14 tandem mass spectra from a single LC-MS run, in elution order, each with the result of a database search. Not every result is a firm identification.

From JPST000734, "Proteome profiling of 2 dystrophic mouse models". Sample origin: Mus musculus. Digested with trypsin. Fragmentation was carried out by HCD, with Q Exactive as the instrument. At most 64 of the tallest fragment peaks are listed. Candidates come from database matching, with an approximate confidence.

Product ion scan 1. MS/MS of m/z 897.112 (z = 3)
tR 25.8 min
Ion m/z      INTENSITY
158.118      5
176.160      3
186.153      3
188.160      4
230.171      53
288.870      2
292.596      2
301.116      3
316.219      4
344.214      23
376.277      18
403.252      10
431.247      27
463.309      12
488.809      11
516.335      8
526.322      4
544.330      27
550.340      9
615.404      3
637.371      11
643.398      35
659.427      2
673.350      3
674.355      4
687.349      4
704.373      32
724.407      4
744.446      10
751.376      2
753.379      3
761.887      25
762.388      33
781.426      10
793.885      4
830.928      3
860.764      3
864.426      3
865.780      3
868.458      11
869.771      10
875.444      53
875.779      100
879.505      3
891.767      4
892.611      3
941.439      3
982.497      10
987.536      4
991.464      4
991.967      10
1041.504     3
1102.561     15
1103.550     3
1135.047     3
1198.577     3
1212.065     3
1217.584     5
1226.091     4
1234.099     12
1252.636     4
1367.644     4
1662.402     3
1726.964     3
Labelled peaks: [(376.277, "y1+ +K(tmt)"), (463.309, "y2+ +S"), (550.340, "y3+ +S"), (637.371, "y4+ +S"), (724.407, "y5+ +S"), (781.426, "y6+ +G"), (868.458, "y7+ +S"), (982.497, "y8+ +N"), (793.885, "y13++"), (344.214, "b1+ +(tmt)-N"), (431.247, "b2+ +S"), (544.330, "b3+ +L"), (643.398, "b4+ +V"), (744.446, "b5+ +T"), (987.536, "b8+ +GGE"), (1102.561, "b9+ +D"), (1217.584, "b10+ +D"), (687.349, "b11++ +R"), (761.887, "y13-CH4SO++"), (526.322, "b3-H2O+"), (316.219, "a1+"), (403.252, "a2+"), (516.335, "a3+"), (615.404, "a4+"), (875.444, "p-CH4SO+++"), (230.171, "tag ion"), (762.388, "y13-CH4SO++ isotope"), (875.779, "p-CH4SO+++ isotope")]
Match: (tmt)-NSLVTGGEDDRM(ox)SVNSGSSSSK(tmt) as its M+1 isotope
Est. probability: 99%

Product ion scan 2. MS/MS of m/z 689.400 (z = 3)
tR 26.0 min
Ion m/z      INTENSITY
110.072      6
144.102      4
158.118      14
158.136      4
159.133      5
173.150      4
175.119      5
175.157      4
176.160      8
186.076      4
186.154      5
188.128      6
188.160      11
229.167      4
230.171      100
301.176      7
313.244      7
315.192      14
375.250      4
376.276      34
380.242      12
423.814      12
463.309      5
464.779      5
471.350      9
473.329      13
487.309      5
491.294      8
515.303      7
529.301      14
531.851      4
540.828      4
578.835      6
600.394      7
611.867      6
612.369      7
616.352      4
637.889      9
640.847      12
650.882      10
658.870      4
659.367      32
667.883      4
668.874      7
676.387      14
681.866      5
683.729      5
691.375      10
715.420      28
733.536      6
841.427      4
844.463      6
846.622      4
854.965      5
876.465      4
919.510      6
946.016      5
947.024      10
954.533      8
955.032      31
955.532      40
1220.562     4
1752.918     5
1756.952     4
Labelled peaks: [(376.276, "y1+ +K(tmt)"), (733.536, "y2+ +K(tmt)"), (846.622, "y3+ +L"), (423.814, "y3++"), (531.851, "y5++ +SE"), (611.867, "y6++ +C(cam)"), (676.387, "y7++ +E"), (854.965, "y10++ +LED"), (471.350, "b2+ +K(tmt)L"), (600.394, "b3+ +E"), (715.420, "b4+ +D"), (844.463, "b5+ +E"), (1220.562, "b8+ +C(cam)SE"), (683.729, "p-NH3+++"), (230.171, "tag ion"), (612.369, "y6++ isotope")]
Match: K(tmt)LEDEC(cam)SELK(tmt)K(tmt)
Est. probability: 90%
Next best: (tmt)-KLEDEC(cam)SELK(tmt)K(tmt) 5%
The peaks do not settle the modification site.

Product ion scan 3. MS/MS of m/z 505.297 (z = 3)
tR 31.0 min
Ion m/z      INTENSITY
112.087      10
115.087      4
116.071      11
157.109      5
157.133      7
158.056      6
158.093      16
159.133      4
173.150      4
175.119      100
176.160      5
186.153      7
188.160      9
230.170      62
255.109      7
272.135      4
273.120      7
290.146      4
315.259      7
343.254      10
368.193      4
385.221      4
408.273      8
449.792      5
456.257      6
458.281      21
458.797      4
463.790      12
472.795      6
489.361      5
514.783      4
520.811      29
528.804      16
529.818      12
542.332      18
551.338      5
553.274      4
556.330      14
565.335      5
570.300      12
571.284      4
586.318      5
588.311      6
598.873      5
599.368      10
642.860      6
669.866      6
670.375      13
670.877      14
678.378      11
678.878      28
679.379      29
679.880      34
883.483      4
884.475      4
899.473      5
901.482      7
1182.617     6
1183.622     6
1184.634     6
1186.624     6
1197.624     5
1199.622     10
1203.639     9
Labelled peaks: -
Match: no peptide assigned

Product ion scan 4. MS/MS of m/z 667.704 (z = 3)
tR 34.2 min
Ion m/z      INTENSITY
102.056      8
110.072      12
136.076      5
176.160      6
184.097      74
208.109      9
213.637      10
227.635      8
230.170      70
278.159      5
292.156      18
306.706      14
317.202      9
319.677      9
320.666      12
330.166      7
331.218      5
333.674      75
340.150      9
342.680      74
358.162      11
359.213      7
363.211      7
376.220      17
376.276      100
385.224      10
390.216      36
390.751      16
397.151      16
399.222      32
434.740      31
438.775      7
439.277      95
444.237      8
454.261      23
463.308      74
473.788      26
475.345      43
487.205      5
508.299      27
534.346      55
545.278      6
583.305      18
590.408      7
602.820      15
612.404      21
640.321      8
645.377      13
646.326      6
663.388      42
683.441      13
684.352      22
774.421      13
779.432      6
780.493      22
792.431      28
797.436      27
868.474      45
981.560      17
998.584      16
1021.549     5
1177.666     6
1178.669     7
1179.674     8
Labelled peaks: [(376.276, "y1+ +K(tmt)"), (463.308, "y2+ +S"), (534.346, "y3+ +A"), (663.388, "y4+ +E"), (792.431, "y5+ +E"), (774.421, "y11++"), (317.202, "b1+ +(tmt)-S"), (454.261, "b2+ +H"), (227.635, "b2++"), (583.305, "b3+ +E"), (292.156, "b3++"), (684.352, "b4+ +T"), (342.680, "b4++"), (797.436, "b5+ +L"), (399.222, "b5++"), (868.474, "b6+ +A"), (434.740, "b6++"), (981.560, "b7+ +I"), (645.377, "y4-H2O+"), (333.674, "b4-H2O++"), (779.432, "b5-H2O+"), (390.216, "b5-H2O++"), (330.166, "int. K(succ)E-CO"), (340.150, "int. K(succ)E-H2O"), (358.162, "int. K(succ)E"), (487.205, "int. K(succ)EE"), (102.056, "immonium E"), (110.072, "immonium H"), (230.170, "tag ion")]
Match: (tmt)-SHETLAIK(succ)EEASK(tmt)
Est. probability: 90%

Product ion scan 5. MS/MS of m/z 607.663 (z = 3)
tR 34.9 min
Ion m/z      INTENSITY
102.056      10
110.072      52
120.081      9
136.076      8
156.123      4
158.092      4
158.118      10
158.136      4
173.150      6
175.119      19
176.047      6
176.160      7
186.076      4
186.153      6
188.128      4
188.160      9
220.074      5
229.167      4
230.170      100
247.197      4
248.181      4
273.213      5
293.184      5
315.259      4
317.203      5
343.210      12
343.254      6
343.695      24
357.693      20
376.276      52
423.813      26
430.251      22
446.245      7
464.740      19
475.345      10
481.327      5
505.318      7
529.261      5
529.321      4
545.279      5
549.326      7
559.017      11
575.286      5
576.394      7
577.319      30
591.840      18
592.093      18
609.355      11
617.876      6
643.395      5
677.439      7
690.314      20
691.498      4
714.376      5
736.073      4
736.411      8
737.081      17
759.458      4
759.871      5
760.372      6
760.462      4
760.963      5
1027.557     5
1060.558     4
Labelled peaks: [(376.276, "y1+ +K(tmt)"), (475.345, "y2+ +V"), (576.394, "y3+ +T"), (677.439, "y4+ +T"), (430.251, "b2+ +(tmt)-AE"), (577.319, "b3+ +F"), (714.376, "b4+ +H"), (357.693, "b4++"), (464.740, "b6++ +VD"), (529.261, "b7++ +E"), (273.213, "a1+"), (549.326, "a3+"), (102.056, "immonium E"), (110.072, "immonium H"), (120.081, "immonium F"), (230.170, "tag ion")]
Match: (tmt)-AEFHVDESTTVK(tmt)
Est. probability: 99%

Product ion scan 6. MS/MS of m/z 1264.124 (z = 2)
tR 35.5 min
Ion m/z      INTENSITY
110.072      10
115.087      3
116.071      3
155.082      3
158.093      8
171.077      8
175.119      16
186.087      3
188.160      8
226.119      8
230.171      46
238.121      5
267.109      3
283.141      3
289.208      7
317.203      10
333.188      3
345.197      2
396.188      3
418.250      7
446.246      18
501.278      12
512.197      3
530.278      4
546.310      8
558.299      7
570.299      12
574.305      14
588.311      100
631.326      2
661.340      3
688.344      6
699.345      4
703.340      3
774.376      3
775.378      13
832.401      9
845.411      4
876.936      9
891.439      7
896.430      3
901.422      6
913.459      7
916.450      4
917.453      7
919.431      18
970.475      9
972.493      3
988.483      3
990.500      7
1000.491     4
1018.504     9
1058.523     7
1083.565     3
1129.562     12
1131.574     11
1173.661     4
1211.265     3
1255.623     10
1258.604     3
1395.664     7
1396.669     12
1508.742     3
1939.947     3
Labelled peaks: [(175.119, "y1+ +R"), (333.188, "y3+ +GT"), (501.278, "y5+ +PA"), (588.311, "y6+ +S"), (703.340, "y7+ +D"), (774.376, "y8+ +A"), (845.411, "y9+ +A"), (916.450, "y10+ +A"), (1058.523, "y12+ +AA"), (1129.562, "y13+ +A"), (1258.604, "y14+ +E"), (1395.664, "y15+ +H"), (1508.742, "y16+ +L"), (317.203, "b1+ +(tmt)-S"), (446.246, "b2+ +E"), (574.305, "b3+ +Q"), (661.340, "b4+ +S"), (775.378, "b5+ +N"), (832.401, "b6+ +G"), (919.431, "b7+ +S"), (1018.504, "b8+ +V"), (876.936, "b16++"), (158.093, "y1-NH3+"), (570.299, "y6-H2O+"), (901.422, "b7-H2O+"), (1000.491, "b8-H2O+"), (289.208, "a1+"), (418.250, "a2+"), (546.310, "a3+"), (891.439, "a7+"), (990.500, "a8+"), (226.119, "int. PAG"), (267.109, "int. HE"), (110.072, "immonium H"), (230.171, "tag ion"), (917.453, "y10+ isotope"), (1396.669, "y15+ isotope")]
Match: (tmt)-SEQSNGSVLHEAAAAAADSPAGTR as its M+1 isotope
Est. probability: 99%

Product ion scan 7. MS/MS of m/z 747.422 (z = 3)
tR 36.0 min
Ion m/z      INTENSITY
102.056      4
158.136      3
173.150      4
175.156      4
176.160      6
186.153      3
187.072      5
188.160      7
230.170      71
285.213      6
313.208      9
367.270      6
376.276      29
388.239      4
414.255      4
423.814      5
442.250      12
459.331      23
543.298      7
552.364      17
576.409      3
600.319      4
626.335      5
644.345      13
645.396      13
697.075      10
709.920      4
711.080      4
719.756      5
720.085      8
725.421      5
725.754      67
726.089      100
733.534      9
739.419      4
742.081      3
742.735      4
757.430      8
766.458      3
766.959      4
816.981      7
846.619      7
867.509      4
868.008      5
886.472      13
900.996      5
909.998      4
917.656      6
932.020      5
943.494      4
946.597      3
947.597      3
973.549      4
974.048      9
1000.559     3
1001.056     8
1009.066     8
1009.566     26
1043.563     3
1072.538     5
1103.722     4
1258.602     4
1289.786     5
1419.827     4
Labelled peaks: [(376.276, "y1+ +K(tmt)"), (733.534, "y2+ +K(tmt)"), (367.270, "y2++"), (846.619, "y3+ +L"), (423.814, "y3++"), (917.656, "y4+ +A"), (459.331, "y4++"), (1103.722, "y6+ +GE"), (552.364, "y6++"), (1289.786, "y8+ +GE"), (645.396, "y8++"), (709.920, "y9++ +E"), (766.458, "y10++ +I"), (816.981, "y11++ +T"), (867.509, "y12++ +T"), (932.020, "y13++ +E"), (442.250, "b2-CH4SO+"), (543.298, "b3-CH4SO+"), (644.345, "b4-CH4SO+"), (757.430, "b5-CH4SO+"), (886.472, "b6-CH4SO+"), (943.494, "b7-CH4SO+"), (1072.538, "b8-CH4SO+"), (1258.602, "b10-CH4SO+"), (725.754, "p-CH4SO+++"), (102.056, "immonium E"), (230.170, "tag ion"), (726.089, "p-CH4SO+++ isotope"), (766.959, "y10++ isotope"), (868.008, "y12++ isotope")]
Match: (tmt)-M(ox)ETTIEGEGEALK(tmt)K(tmt) as its M+1 isotope
Est. probability: 99%

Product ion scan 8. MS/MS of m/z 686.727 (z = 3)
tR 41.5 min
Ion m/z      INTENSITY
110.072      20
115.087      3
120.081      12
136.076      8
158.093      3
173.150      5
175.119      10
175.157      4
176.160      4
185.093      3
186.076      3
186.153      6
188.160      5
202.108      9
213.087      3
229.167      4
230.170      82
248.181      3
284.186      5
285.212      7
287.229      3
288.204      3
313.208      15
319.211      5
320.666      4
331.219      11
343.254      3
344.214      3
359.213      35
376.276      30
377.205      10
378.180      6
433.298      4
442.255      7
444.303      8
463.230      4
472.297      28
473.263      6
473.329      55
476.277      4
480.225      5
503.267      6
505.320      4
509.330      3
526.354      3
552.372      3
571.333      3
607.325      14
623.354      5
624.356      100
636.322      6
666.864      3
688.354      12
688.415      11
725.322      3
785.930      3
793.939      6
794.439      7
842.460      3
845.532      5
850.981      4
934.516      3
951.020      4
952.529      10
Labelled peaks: [(376.276, "y1+ +K(tmt)"), (473.329, "y2+ +P"), (845.532, "y6+"), (793.939, "y12++"), (359.213, "b1+ +(tmt)-E"), (472.297, "b2+ +I"), (476.277, "b6++"), (607.325, "b8++ +FN(deam)"), (934.516, "b6-NH3+"), (331.219, "a1+"), (444.303, "a2+"), (120.081, "immonium F"), (230.170, "tag ion"), (794.439, "y12++ isotope")]
Match: (tmt)-EIPPERFN(deam)TTAVPK(tmt)
Est. probability: 40%

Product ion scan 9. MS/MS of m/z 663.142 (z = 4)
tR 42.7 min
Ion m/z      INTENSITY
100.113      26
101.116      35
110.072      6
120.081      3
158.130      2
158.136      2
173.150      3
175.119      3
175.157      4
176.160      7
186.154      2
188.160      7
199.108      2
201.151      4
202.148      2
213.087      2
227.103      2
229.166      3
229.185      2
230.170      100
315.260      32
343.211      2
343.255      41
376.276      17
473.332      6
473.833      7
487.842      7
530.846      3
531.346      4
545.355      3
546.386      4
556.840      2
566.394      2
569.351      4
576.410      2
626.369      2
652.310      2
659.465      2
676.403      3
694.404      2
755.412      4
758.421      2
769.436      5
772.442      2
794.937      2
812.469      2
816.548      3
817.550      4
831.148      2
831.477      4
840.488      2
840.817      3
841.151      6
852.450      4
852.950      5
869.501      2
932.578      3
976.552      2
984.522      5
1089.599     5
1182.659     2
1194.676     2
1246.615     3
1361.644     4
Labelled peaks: [(376.276, "y1+ +K(tmt)"), (487.842, "y4++ +IQK(tmt)"), (545.355, "y5++ +D"), (676.403, "y7++ +FD"), (769.436, "y9++ +AD"), (694.404, "y12+++ +GEK(tmt)"), (343.255, "b1+ +(tmt)-I"), (569.351, "b3+ +PE"), (626.369, "b4+ +G"), (755.412, "b5+ +E"), (556.840, "b6++ +K(tmt)"), (315.260, "a1+"), (120.081, "immonium F"), (230.170, "tag ion")]
Match: (tmt)-IPEGEK(tmt)ADFDDIQK(tmt)K(tmt)
Est. probability: 75%

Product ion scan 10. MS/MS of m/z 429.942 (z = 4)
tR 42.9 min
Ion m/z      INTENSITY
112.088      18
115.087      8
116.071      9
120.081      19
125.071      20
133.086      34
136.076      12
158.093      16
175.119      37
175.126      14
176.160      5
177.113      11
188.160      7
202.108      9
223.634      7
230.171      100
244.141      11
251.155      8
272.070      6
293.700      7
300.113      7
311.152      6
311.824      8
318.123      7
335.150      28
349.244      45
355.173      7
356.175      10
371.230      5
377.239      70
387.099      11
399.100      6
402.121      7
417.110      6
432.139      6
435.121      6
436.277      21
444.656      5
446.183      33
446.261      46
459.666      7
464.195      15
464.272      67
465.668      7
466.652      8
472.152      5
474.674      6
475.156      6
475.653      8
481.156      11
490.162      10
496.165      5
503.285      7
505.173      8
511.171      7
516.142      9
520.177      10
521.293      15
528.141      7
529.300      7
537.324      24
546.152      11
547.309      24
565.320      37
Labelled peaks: [(175.119, "y1+ +R"), (335.150, "y2+ +C(cam)"), (464.195, "y3+ +E"), (520.177, "y8++"), (377.239, "b1+ +(tmt)-F"), (464.272, "b2+ +S"), (565.320, "b3+ +T"), (158.093, "y1-NH3+"), (318.123, "y2-NH3+"), (446.183, "y3-H2O+"), (432.139, "y6-H2O++"), (475.653, "y7-H2O++"), (511.171, "y8-H2O++"), (446.261, "b2-H2O+"), (547.309, "b3-H2O+"), (349.244, "a1+"), (436.277, "a2+"), (537.324, "a3+"), (112.088, "immonium R-NH3"), (120.081, "immonium F"), (136.076, "immonium Y"), (230.171, "tag ion")]
Match: (tmt)-FSTIASSYEEC(cam)R, carrying a calcium ion in place of two protons (+37.947 Da) at an undetermined site
Est. probability: 90%

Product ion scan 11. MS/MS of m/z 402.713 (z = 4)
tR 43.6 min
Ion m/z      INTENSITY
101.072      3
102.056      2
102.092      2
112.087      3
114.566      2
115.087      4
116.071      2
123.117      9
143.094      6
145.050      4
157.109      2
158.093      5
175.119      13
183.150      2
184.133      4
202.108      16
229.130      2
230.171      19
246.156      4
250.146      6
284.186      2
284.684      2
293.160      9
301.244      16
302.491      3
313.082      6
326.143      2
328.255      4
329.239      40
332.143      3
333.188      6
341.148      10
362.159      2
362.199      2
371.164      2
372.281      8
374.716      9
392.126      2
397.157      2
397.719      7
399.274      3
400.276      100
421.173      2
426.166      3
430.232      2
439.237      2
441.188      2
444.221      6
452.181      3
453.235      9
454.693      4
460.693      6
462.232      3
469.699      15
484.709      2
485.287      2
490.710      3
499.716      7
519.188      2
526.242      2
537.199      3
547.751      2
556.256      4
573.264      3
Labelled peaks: [(175.119, "y1+ +R"), (246.156, "y2+ +A"), (333.188, "y3+ +S"), (371.164, "y6++ +LQE(ca)"), (499.716, "y9++ +GAE"), (556.256, "y10++ +L"), (329.239, "b1+ +(tmt)-V"), (400.276, "b2+ +A"), (157.109, "y1-H2O+"), (158.093, "y1-NH3+"), (229.130, "y2-NH3+"), (362.159, "y6-H2O++"), (490.710, "y9-H2O++"), (301.244, "a1+"), (372.281, "a2+"), (101.072, "immonium Q"), (102.056, "immonium E"), (112.087, "immonium R-NH3"), (230.171, "tag ion")]
Match: (tmt)-VAPLGAELQESAR with a calcium ion in place of two protons (+37.947 Da) (unlocalised)
Est. probability: 90%

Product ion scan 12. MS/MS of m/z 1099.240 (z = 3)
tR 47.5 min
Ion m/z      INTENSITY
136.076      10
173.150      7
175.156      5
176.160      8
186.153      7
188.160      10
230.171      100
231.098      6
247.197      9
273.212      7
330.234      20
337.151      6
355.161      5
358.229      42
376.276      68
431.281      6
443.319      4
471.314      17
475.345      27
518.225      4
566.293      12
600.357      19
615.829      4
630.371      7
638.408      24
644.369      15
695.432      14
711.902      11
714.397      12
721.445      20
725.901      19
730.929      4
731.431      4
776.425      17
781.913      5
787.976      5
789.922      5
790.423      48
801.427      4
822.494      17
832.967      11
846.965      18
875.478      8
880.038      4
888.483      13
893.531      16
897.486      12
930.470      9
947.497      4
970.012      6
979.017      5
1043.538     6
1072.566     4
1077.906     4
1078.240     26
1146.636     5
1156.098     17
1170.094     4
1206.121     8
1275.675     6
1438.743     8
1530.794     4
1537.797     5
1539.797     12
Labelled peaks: [(376.276, "y1+ +K(tmt)"), (475.345, "y2+ +V"), (638.408, "y3+ +Y"), (358.229, "b1+ +(tmt)-Q"), (471.314, "b2+ +L"), (600.357, "b3+ +E"), (714.397, "b4+ +N"), (801.427, "b5+ +S"), (930.470, "b6+ +E"), (644.369, "b7++ +K(tmt)"), (725.901, "b8++ +Y"), (790.423, "b9++ +E"), (846.965, "b10++ +I"), (897.486, "b11++ +T"), (979.017, "b12++ +Y"), (1043.538, "b13++ +E"), (1170.094, "b16++ +D(-h2o)GV"), (721.445, "y4-CH4SO+"), (822.494, "y5-CH4SO+"), (893.531, "y6-CH4SO+"), (1146.636, "y9-CH4SO+"), (1275.675, "y10-CH4SO+"), (1438.743, "y11-CH4SO+"), (1539.797, "y12-CH4SO+"), (781.913, "b9-NH3++"), (888.483, "b11-H2O++"), (970.012, "b12-H2O++"), (330.234, "a1+"), (443.319, "a2+"), (1077.906, "p-CH4SO+++"), (136.076, "immonium Y"), (230.171, "tag ion")]
Match: (tmt)-QLENSEK(tmt)YEITYED(-h2o)GVATM(ox)YVK(tmt)
Est. probability: 80%

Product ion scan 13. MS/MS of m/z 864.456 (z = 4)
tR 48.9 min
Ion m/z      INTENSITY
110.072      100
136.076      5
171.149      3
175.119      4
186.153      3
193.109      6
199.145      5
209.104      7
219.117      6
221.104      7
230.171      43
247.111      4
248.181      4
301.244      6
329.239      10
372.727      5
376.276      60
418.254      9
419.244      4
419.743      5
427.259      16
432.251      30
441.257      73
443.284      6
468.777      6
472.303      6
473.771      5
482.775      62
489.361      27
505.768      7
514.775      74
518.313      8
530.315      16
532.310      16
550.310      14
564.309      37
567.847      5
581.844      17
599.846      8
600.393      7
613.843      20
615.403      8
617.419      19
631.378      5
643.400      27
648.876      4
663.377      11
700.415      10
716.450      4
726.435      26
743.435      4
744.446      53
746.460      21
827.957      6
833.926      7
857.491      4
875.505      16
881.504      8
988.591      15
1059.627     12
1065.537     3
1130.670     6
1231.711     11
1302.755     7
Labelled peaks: [(376.276, "y1+ +K(tmt)"), (489.361, "y2+ +L"), (617.419, "y3+ +Q"), (746.460, "y4+ +E"), (875.505, "y5+ +E"), (988.591, "y6+ +L"), (1059.627, "y7+ +A"), (1130.670, "y8+ +A"), (1231.711, "y9+ +T"), (1302.755, "y10+ +A"), (329.239, "b1+ +(tmt)-V"), (443.284, "b2+ +N"), (530.315, "b3+ +S"), (643.400, "b4+ +L"), (744.446, "b5+ +T"), (881.504, "b6+ +H"), (441.257, "b6++"), (514.775, "b7++ +M(ox)"), (564.309, "b8++ +V"), (613.843, "b9++ +V"), (663.377, "b10++ +V"), (600.393, "y3-NH3+"), (857.491, "y5-H2O+"), (726.435, "b5-H2O+"), (432.251, "b6-H2O++"), (505.768, "b7-H2O++"), (301.244, "a1+"), (615.403, "a4+"), (716.450, "a5+"), (171.149, "int. VV-CO"), (199.145, "int. VV"), (209.104, "int. HA"), (219.117, "int. M(ox)V-CO"), (247.111, "int. M(ox)V"), (110.072, "immonium H"), (230.171, "tag ion")]
Match: (tmt)-VNSLTHM(ox)VVVVDESSGDHATAALEEQLK(tmt) as its M+1 isotope
Est. probability: 99%

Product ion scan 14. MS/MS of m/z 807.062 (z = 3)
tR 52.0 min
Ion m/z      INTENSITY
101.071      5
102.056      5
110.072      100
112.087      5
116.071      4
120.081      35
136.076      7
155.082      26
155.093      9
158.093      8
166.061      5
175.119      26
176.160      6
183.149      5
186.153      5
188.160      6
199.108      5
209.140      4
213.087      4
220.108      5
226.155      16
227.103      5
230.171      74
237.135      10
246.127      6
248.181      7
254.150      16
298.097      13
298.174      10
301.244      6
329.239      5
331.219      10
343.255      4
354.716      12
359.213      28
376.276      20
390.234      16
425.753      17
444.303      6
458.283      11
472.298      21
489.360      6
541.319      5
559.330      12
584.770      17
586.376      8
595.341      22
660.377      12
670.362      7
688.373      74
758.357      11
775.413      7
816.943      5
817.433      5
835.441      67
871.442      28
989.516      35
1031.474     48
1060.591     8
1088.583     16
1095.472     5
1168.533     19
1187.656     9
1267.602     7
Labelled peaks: [(175.119, "y1+ +R"), (1095.472, "y8+"), (359.213, "b1+ +(tmt)-E"), (472.298, "b2+ +I"), (559.330, "b3+ +S"), (688.373, "b4+ +E"), (835.441, "b5+ +F"), (989.516, "b7+ +PG"), (1088.583, "b8+ +V"), (1187.656, "b9+ +V"), (158.093, "y1-NH3+"), (758.357, "y6-CH4SO+"), (871.442, "y7-CH4SO+"), (1031.474, "y8-CH4SO+"), (1168.533, "y9-CH4SO+"), (1267.602, "y10-CH4SO+"), (541.319, "b3-H2O+"), (670.362, "b4-H2O+"), (817.433, "b5-H2O+"), (331.219, "a1+"), (444.303, "a2+"), (660.377, "a4+"), (1060.591, "a8+"), (155.082, "int. PG"), (209.140, "int. VH-CO"), (237.135, "int. VH"), (254.150, "int. PGV"), (298.097, "int. HC(cam)"), (101.071, "immonium Q"), (102.056, "immonium E"), (110.072, "immonium H"), (112.087, "immonium R-NH3"), (120.081, "immonium F"), (230.171, "tag ion")]
Match: (tmt)-EISEFPGVVHC(cam)LD(-h2o)FQQM(ox)R
Est. probability: 80%